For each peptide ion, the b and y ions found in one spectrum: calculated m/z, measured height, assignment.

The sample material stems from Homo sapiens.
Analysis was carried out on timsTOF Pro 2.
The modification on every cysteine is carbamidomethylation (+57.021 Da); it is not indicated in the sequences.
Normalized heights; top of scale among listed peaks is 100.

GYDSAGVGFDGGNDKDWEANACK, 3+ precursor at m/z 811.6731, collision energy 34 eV
221.092 52 b2
336.119 34 b3
423.151 30 b4
494.188 63 b5
551.210 29 b6
563.261 39 y5
650.278 82 b7
675.791 33 y11^2+
692.303 47 y6
707.299 42 b8
732.812 45 y13^2+
790.326 4 y14^2+
854.368 42 b9
863.860 67 y15^2+
892.371 66 y16^2+
941.905 42 y17^2+
970.416 100 y18^2+
971.398 39 b19^2+
993.409 34 y8
1005.934 49 y19^2+
1049.450 40 y20^2+
1083.438 30 b12
1106.964 57 y21^2+
1121.504 33 y9

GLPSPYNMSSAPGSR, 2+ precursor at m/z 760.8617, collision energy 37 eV
262.151 7 y2
355.198 100 b4
416.225 99 y4
452.250 10 b5
487.262 44 y5
574.294 53 y6
661.326 52 y7
729.357 63 b7
792.367 98 y8
860.397 45 b8
906.410 98 y9
947.429 29 b9
1034.461 27 b10
1069.473 25 y10
1105.498 33 b11
1166.526 21 y11
1202.551 33 b12
1253.558 35 y12
1350.611 63 y13
1463.695 7 y14

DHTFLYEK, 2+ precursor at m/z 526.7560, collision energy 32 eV
253.093 79 b2
276.155 67 y2
354.141 29 b3
439.219 56 y3
501.209 31 b4
552.303 55 y4
614.293 100 b5
699.371 22 y5
777.357 22 b6
800.419 46 y6
906.399 40 b7

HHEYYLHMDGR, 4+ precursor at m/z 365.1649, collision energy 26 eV
232.140 63 y2
275.125 27 b2
308.137 89 y5^2+
347.167 23 y3
404.168 25 b3
446.211 37 y7^2+
478.208 100 y4
567.231 54 b4
615.267 79 y5
728.351 32 y6
730.294 31 b5
843.378 33 b6
891.414 10 y7

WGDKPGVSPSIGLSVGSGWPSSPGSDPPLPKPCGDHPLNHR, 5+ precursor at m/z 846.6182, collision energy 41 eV
312.178 7 y2
487.230 93 b4
506.248 64 b10^2+
584.283 36 b5
601.778 37 y10^2+
636.358 29 y5
691.359 60 b14^2+
714.352 38 y12^2+
740.373 100 b7
740.893 67 b15^2+
773.417 64 y6
819.420 84 y14^2+
827.405 25 b8
841.431 37 b18^2+
867.946 52 y15^2+
888.443 78 y7
925.460 47 y16^2+
997.487 76 y18^2+
1011.489 70 b10
1026.513 37 b21^2+
1046.013 100 y19^2+
1089.529 63 y20^2+
1133.045 60 y21^2+
1181.572 66 y22^2+
1181.595 63 b12
1202.548 38 y10
1294.679 90 b13
1537.801 7 b16

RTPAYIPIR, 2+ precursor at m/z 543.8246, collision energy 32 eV
426.246 88 b4
589.309 47 b5
661.403 65 y5
702.393 100 b6
732.440 53 y6
829.493 87 y7
912.530 43 b8
930.541 92 y8

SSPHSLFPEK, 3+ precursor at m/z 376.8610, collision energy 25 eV
276.155 47 y2
373.208 95 y3
409.183 70 b4
429.229 100 y7^2+
477.756 72 y8^2+
496.215 48 b5
520.277 87 y4
521.272 81 y9^2+
609.299 41 b6
633.361 50 y5
720.393 40 y6
857.452 70 y7

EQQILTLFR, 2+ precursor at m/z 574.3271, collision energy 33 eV
258.108 21 b2
322.187 17 y2
386.167 6 b3
435.271 22 y3
499.251 46 b4
536.319 18 y4
649.403 100 y5
713.383 6 b6
762.487 84 y6
890.546 58 y7
1018.604 21 y8